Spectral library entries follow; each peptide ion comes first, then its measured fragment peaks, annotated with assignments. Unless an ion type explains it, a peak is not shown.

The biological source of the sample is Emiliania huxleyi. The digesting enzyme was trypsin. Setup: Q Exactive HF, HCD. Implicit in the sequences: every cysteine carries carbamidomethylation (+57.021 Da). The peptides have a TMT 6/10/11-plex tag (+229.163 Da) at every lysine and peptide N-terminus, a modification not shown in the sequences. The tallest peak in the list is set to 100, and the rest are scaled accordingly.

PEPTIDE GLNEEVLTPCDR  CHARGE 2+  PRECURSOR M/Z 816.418
112.087  4 imm(R-NH3);
157.108  3 y1-H2O;
158.093  8 y1-NH3;
175.119  55 y1;
230.170  100 tag ion;
259.197  9 a1;
287.192  29 b1;
290.146  2 y2;
372.281  14 a2;
373.118  7 internal PCD;
373.135  1 internal NEE;
400.276  16 b2;
433.151  4 y3-NH3;
486.324  2 a3;
514.319  13 b3;
530.203  13 y4-NH3;
547.229  13 y4;
615.367  5 a4;
643.361  12 b4;
648.277  2 y5;
744.410  5 a5;
772.405  22 b5;
843.479  3 a6;
860.432  4 y7;
871.474  18 b6;
971.461  3 y8-H2O;
984.558  8 b7;
989.473  5 y8;
1067.591  2 b8-H2O;
1085.601  2 b8
Probability: 99%

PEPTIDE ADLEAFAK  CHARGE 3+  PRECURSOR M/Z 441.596
102.055  5 imm(E);
120.081  100 imm(F);
191.118  14 internal AF-CO;
219.113  3 internal AF;
230.170  23 tag ion;
273.213  2 a1;
301.208  5 b1;
359.249  1 y1-NH3;
376.276  39 y1;
416.234  42 b2;
447.313  48 y2;
501.324  3 a3;
529.319  17 b3;
594.382  6 y3;
630.366  6 a4;
658.361  27 b4;
665.419  1 y4;
701.404  2 a5;
729.398  6 b5
Probability: 99%

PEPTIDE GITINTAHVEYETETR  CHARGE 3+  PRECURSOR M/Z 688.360
102.056  5 imm(E);
110.072  80 imm(H);
112.087  4 imm(R-NH3);
136.076  6 imm(Y);
158.093  12 y1-NH3;
175.119  33 y1;
181.109  3 internal AH-CO;
209.103  4 internal AH;
209.140  10 internal HV-CO;
213.087  4 internal ET-H2O;
230.170  100 tag ion;
231.098  3 internal ET;
237.135  8 internal HV;
259.140  5 y2-NH3;
276.167  30 y2;
287.192  8 b1;
293.113  3 internal EY;
372.281  9 a2;
400.276  20 b2;
473.329  3 a3;
483.313  7 b3-H2O;
501.324  25 b3;
506.257  8 y4;
519.301  6 b8++;
586.412  4 a4;
596.398  4 b4-H2O;
614.408  18 b4;
635.300  3 y5;
728.451  13 b5;
798.364  6 y6;
801.502  3 a6;
811.487  7 b6-H2O;
829.499  10 b6;
882.525  5 b7-H2O;
900.537  18 b7;
909.396  4 y7-H2O;
927.406  13 y7;
1026.475  11 y8
Probability: 99%

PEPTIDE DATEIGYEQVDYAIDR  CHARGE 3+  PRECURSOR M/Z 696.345
101.071  3 imm(Q);
102.055  4 imm(E);
136.076  100 imm(Y);
158.093  5 y1-NH3;
175.119  35 y1;
193.098  23 internal GY-CO;
200.140  1 internal QV-CO;
207.113  3 internal YA-CO;
221.092  5 internal GY;
228.135  2 internal QV;
229.119  1 internal ID;
230.114  1 internal EQ-CO;
230.171  55 tag ion;
235.108  2 internal YA;
240.098  15 internal EQ-H2O;
251.103  5 internal DY-CO;
258.109  3 internal EQ;
265.118  4 internal YE-CO;
273.120  5 y2-NH3;
279.098  3 internal DY;
290.146  8 y2;
293.114  5 internal YE;
345.198  9 b1;
350.135  5 internal GYE;
386.204  2 y3-NH3;
388.240  4 a2;
403.230  7 y3;
416.235  8 b2;
474.268  8 y4;
489.288  2 a3;
499.272  4 b3-H2O;
517.282  8 b3;
618.330  8 a4;
628.314  4 b4-H2O;
637.331  16 y5;
646.325  37 b4;
731.416  2 a5;
752.357  8 y6;
759.410  5 b5;
816.430  19 b6;
851.428  4 y7;
979.490  4 b7
Probability: 99%

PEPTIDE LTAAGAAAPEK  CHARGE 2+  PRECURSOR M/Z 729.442
102.055  1 imm(E);
199.108  1 internal PE-CO;
200.103  1 internal AAG;
227.103  1 internal PE;
230.171  100 tag ion;
271.140  1 internal AAGA;
315.260  14 a1;
343.255  17 b1;
359.250  1 y1-NH3;
376.276  32 y1;
416.308  4 a2;
426.292  2 b2-H2O;
444.302  16 b2;
487.308  1 y2-H2O;
487.344  3 a3;
497.329  3 b3-H2O;
505.319  3 y2;
515.340  13 b3;
558.382  3 a4;
586.377  11 b4;
602.372  33 y3;
643.399  12 b5;
673.409  8 y4;
686.441  3 a6;
714.435  11 b6;
744.445  3 y5;
785.472  9 b7;
815.483  1 y6;
856.510  6 b8;
872.505  4 y7;
943.542  2 y8;
1014.577  2 y9;
1115.627  2 y10
Probability: 99%